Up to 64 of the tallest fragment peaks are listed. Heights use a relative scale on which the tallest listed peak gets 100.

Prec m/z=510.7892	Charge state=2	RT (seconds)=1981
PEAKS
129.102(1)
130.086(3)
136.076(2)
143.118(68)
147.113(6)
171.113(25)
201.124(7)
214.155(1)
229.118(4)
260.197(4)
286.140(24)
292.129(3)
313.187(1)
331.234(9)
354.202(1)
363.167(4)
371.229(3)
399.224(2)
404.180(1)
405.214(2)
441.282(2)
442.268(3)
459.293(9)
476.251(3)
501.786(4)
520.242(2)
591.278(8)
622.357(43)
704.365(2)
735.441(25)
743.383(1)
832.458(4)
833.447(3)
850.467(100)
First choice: GLDLYQALK, probability 0.99
Mods: none; Elemental formula: C47H77N11O14; Protein: Uncharacterized protein (FEAC_07730, A0A0D8FWN4); Taxon: Ferrimicrobium acidiphilum; Neutral mass: 1019.564 Da
Fragment ions:
129.102  y1-H2O+
130.086  y1-NH3+
136.076  imm(Y)
143.118  a2+
147.113  y1+
171.113  b2+
201.124  int(LD-CO)
229.118  int(LD)
260.197  y2+
286.140  b3+
292.129  int(YQ)
313.187  int(QAL)
331.234  y3+
363.167  int(YQA)
371.229  a4+
399.224  b4+
405.214  int(LYQ)
441.282  y4-H2O+
442.268  y4-NH3+
459.293  y4+
476.251  int(LYQA)
501.786  precursor-H2O++
520.242  int(DLYQ)
622.357  y5+
735.441  y6+
832.458  y7-H2O+
833.447  y7-NH3+
850.467  y7+

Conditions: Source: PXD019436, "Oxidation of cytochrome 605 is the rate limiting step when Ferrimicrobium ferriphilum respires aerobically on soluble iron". The sample is from Ferrimicrobium acidiphilum DSM 19497. Sample conditions: strain: DSM 19497; material: cells. Proteolytic enzyme: trypsin. Instrument: Orbitrap Fusion; fragmentation: HCD.